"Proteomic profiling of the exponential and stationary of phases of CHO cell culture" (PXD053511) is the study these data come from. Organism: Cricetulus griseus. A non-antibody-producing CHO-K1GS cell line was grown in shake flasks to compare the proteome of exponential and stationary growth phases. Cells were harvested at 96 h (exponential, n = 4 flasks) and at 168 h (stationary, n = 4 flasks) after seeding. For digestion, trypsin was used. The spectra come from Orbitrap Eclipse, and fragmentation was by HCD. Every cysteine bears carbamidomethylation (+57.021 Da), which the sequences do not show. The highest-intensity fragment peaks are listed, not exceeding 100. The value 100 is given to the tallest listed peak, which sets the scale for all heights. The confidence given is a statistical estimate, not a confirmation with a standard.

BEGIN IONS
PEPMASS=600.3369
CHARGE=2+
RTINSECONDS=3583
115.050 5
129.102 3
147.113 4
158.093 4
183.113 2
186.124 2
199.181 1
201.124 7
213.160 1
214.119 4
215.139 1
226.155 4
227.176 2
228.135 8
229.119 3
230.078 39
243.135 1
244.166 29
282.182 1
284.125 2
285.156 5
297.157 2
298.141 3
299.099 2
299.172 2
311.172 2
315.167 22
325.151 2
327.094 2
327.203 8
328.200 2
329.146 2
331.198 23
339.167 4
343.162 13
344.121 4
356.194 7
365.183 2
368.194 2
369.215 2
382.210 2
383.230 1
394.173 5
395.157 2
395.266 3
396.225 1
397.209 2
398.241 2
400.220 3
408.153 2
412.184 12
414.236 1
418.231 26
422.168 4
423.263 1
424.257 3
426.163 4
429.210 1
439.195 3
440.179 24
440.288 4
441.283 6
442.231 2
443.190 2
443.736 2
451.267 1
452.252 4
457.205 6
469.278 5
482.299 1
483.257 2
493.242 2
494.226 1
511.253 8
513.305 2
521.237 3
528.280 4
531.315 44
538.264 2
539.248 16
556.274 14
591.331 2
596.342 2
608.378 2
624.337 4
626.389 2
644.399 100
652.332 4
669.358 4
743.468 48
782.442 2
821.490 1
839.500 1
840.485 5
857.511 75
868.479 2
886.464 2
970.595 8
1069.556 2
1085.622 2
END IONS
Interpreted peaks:
147.113 y1
244.166 y2
331.198 y3
418.231 y4
531.315 y5
644.399 y6
743.468 y7
857.511 y8
970.595 y9
1085.622 y10
115.050 b2
230.078 b3
343.162 b4
457.205 b5
556.274 b6
669.358 b7
782.442 b8
129.102 y1-H2O
226.155 y2-H2O
400.220 y4-H2O
513.305 y5-H2O
626.389 y6-H2O
839.500 y8-H2O
840.485 y8-NH3
325.151 b4-H2O
439.195 b5-H2O
440.179 b5-NH3
538.264 b6-H2O
539.248 b6-NH3
652.332 b7-NH3
315.167 a4
429.210 a5
528.280 a6
591.331 prec-H2O++
183.113 internal LS-H2O
186.124 internal NV-CO
199.181 internal IL-CO
201.124 internal LS
213.160 internal VI
214.119 internal NV
227.176 internal IL
228.135 internal LN
229.119 internal DL
327.203 internal LNV
440.288 internal LNVI
442.231 internal DLNV
Best hit: GGDLNVILSSPK, probability 99%
Modified residues: none
Formula: C52H90N14O18
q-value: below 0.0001
Taxon: Cricetulus griseus
Neutral mass: 1198.659 Da
Residues whose order the peaks leave open: none